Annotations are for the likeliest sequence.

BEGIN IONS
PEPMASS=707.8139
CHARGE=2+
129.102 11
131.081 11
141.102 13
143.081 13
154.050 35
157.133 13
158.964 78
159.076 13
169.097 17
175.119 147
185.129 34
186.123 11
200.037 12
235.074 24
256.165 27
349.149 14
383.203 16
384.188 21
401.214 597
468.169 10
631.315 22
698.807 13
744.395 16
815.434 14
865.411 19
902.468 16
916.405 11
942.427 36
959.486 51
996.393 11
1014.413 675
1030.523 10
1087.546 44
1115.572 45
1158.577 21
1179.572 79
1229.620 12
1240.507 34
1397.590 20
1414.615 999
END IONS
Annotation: none
Peptide call: none found
Observed mass: 1413.613 Da

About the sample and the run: The sample material stems from Nitrososphaera viennensis EN76. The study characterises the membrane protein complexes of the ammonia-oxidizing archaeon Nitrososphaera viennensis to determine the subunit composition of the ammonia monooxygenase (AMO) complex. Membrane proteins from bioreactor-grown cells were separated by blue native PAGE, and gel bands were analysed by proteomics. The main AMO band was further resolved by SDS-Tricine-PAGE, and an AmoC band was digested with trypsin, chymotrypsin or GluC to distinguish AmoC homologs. Experimental condition: strain: EN76; material: membrane fraction; medium: freshwater medium with ammonium chloride and pyruvate; setting: continuous bioreactor culture; extract: n-dodecyl-beta-D-maltoside solubilised membrane proteins, gel bands. Proteins were digested with trypsin. MS used: Q Exactive HF. Fragment m/z values are singly charged equivalents where a charge could be assigned, and as recorded otherwise.